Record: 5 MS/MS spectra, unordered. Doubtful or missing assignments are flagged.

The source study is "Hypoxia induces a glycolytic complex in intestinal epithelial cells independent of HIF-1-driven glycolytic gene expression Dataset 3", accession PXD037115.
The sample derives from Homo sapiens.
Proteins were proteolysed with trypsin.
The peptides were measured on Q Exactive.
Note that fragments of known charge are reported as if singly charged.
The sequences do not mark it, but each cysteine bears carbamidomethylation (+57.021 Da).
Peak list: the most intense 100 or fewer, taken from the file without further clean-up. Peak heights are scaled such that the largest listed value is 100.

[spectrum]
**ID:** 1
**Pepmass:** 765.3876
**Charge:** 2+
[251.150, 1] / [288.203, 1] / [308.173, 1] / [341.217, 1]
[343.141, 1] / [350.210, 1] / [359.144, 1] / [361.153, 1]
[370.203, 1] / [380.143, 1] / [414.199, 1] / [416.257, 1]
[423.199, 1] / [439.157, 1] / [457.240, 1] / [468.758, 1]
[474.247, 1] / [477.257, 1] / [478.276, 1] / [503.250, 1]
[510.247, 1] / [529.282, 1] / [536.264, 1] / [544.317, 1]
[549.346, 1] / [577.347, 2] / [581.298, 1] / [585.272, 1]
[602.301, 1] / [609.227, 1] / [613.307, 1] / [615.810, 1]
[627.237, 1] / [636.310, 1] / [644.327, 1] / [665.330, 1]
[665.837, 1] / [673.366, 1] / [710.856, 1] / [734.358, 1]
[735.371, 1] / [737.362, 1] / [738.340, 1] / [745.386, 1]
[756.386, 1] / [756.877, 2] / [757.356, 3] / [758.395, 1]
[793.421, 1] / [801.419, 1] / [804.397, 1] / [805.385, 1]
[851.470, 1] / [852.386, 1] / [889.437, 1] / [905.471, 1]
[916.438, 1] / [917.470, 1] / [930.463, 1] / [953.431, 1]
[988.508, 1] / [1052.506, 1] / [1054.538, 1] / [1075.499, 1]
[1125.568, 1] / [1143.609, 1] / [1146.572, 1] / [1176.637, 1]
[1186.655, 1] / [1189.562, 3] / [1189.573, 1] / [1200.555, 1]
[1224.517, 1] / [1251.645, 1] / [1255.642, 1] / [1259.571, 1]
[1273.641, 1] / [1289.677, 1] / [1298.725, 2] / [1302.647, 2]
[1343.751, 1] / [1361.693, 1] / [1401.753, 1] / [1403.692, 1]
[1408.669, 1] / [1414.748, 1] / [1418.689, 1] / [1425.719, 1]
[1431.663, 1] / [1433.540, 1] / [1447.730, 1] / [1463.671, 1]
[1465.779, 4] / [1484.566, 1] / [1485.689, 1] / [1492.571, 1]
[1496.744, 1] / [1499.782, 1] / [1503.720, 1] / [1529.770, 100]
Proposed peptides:
1. NLLHVTDTGVGM[Oxidation]TR - 90%
Mods: oxidation on M12 | Elemental formula: C63H108N20O22S | Intensity explained: 73% | Backbone bonds with an ion: 8 of 13 | Order taken from the database: N1-L2, G9-G11, M12-R14
Ions assigned: 423.20: y3; 636.31: y6; 737.36: y7; 852.39: y8; 953.43: y9; 1052.51: y10; 1189.56: y11; 1302.65: y12; 341.22: b3; 478.28: b4; 577.35: b5; 793.42: b7; 673.37: y7-CH4SO; 889.44: y9-CH4SO; 988.51: y10-CH4SO; 1125.57: y11-CH4SO; 549.35: a5; 756.39: precursor-H2O 2+; 756.88: precursor-NH3 2+; 1529.77: precursor

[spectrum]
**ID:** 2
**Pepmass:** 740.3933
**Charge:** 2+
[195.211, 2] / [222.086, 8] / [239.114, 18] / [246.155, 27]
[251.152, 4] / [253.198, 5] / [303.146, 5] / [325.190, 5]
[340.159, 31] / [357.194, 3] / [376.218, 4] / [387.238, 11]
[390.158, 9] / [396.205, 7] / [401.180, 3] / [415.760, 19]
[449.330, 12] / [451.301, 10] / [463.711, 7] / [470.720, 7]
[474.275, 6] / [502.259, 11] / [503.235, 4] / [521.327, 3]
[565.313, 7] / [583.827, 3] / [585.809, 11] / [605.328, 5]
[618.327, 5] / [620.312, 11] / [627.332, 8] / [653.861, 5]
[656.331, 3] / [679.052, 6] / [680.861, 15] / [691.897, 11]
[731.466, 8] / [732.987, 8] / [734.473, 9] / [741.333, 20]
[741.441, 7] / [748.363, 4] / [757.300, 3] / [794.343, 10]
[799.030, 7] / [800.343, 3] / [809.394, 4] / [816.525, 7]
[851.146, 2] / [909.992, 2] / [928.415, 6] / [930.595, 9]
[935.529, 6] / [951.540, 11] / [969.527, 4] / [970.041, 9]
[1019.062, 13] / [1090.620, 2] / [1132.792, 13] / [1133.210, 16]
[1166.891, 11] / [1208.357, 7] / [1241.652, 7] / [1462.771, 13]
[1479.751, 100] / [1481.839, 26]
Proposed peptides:
1. THTYYQVLIDAR - 90%
Mods: none | Elemental formula: C67H102N18O20 | Intensity explained: 32% | Backbone bonds with an ion: 4 of 11 | Order taken from the database: T1-H2, Y4-Q6, V7-D10, A11-R12
Ions assigned: 246.16: y2; 1241.65: y10; 239.11: b2; 340.16: b3; 794.34: b6; 680.86: y11-H2O 2+; 1479.75: precursor

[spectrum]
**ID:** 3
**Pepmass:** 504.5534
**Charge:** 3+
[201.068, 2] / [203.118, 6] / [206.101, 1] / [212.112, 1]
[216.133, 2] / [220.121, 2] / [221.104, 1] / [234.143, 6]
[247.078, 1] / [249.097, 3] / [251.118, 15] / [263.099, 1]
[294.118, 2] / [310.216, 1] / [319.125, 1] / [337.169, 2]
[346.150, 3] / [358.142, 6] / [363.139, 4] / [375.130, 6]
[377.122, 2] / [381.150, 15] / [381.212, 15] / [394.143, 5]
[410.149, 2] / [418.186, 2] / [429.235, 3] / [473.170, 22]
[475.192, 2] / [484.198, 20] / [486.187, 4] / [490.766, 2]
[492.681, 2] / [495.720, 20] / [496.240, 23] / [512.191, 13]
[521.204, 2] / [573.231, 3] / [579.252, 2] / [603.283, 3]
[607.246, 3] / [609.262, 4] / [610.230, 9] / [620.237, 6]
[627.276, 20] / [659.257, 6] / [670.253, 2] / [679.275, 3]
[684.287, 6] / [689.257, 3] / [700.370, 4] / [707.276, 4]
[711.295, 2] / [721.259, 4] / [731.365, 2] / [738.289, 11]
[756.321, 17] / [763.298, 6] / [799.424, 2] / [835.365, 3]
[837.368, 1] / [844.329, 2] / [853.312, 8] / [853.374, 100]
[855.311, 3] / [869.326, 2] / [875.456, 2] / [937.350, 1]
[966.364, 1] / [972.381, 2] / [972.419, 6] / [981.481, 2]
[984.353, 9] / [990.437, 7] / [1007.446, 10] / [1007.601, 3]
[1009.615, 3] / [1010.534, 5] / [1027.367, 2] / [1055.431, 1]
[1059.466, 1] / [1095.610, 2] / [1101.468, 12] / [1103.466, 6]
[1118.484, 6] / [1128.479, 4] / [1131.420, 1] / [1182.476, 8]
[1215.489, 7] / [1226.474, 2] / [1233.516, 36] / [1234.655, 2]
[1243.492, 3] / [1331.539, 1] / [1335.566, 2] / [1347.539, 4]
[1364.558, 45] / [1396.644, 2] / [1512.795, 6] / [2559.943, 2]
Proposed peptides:
1. FMDQHPEMDFSK - 99%
Mods: none | Elemental formula: C66H94N16O21S2 | Intensity explained: 63% | Backbone bonds with an ion: 10 of 11 | Order taken from the database: S11-K12
Ions assigned: 234.14: y2; 381.21: y3; 496.24: y4; 627.28: y5; 853.37: y7; 990.44: y8; 495.72: y8 2+; 1118.48: y9; 1233.52: y10; 1364.56: y11; 394.14: b3; 659.26: b5; 756.32: b6; 1131.42: b9; 216.13: y2-H2O; 609.26: y5-H2O; 835.37: y7-H2O; 418.19: y7-H2O 2+; 972.42: y8-H2O; 1101.47: y9-NH3; 1347.54: y11-NH3; 251.12: a2; 358.14: internal PEM; 375.13: internal MDQ; 381.15: internal DQH; 473.17: internal PEMD; 512.19: internal MDQH; 620.24: internal PEMDF

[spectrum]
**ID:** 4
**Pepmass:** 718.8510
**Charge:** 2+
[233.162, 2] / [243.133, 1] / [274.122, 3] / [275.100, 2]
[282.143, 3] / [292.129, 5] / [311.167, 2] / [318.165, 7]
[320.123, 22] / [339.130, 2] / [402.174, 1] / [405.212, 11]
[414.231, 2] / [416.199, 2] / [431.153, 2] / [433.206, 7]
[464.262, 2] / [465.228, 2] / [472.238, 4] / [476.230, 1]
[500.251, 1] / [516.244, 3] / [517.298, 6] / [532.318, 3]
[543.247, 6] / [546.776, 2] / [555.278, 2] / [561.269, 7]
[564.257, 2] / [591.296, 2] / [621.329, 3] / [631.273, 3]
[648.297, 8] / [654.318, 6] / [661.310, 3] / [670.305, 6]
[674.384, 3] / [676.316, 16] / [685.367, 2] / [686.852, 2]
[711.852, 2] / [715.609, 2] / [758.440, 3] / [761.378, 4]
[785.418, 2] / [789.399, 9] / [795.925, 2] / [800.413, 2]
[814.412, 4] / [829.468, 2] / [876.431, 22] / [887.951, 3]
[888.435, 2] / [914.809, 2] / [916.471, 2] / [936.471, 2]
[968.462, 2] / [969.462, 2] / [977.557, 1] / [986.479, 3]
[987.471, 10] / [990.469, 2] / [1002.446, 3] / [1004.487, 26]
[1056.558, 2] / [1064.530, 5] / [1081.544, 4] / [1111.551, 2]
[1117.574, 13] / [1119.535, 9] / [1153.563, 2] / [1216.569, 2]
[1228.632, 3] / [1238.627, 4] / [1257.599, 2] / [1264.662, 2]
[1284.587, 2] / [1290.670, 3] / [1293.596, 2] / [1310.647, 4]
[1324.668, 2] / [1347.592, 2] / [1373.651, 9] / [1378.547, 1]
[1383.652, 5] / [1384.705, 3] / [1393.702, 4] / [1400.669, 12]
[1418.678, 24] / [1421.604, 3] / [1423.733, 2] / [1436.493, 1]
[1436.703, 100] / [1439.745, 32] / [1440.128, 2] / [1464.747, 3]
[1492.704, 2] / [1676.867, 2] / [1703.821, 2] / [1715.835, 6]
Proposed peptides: no confident match

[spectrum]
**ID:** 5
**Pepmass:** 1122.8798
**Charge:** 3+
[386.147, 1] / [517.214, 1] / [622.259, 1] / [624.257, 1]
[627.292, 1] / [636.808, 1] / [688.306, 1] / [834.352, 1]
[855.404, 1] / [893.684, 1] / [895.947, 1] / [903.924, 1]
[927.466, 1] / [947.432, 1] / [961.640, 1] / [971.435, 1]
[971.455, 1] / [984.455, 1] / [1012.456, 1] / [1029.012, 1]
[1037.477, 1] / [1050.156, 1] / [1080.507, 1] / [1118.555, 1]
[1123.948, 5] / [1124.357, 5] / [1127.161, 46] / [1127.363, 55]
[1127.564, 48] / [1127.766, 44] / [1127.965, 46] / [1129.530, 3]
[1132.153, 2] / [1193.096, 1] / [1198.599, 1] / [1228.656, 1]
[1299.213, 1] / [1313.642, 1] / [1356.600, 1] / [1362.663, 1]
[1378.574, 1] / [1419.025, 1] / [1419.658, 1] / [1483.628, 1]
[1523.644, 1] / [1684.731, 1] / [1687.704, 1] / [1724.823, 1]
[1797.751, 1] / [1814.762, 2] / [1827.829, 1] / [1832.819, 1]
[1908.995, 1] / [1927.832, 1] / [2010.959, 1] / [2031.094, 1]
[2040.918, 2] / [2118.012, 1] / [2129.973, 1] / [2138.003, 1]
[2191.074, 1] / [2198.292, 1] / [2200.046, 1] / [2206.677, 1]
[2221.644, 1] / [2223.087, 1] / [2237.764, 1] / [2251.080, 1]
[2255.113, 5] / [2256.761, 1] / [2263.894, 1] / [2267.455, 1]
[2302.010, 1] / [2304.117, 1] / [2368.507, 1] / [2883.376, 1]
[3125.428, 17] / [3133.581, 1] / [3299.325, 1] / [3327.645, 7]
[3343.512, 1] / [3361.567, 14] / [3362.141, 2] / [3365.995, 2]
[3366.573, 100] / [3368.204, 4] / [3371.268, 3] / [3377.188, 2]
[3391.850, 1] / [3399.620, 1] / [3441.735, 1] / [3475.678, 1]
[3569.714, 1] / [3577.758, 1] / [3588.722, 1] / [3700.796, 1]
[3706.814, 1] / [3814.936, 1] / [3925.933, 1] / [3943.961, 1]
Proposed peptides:
1. AGLPCQDLEFVQFHPTGIYGAGCLITEGCR - 30%
Ions assigned: 622.26: y5; 1356.60: y12; 1724.82: y16; 1118.56: y20 2+; 3125.43: y27; 627.29: b6; 855.40: b8; 984.46: b9; 2010.96: b18; 3366.57: precursor